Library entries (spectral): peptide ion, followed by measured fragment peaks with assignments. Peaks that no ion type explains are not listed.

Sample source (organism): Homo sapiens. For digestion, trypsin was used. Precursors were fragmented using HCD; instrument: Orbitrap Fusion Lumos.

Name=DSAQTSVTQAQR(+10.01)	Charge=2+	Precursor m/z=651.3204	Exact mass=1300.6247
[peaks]
(185.055, 14) b2-H2O
(185.127, 52) y1
(203.066, 12) b2
(256.093, 38) b3-H2O
(274.105, 11) b3
(313.186, 12) y2
(384.225, 14) y3
(505.763, 82) y9-H2O++
(512.281, 14) y4
(572.231, 18) b6-H2O
(613.331, 62) y5
(712.398, 39) y6
(799.432, 77) y7
(900.477, 100) y8
(1010.516, 42) y9-H2O
(1028.538, 21) y9
Estimated confidence: almost certain, 99%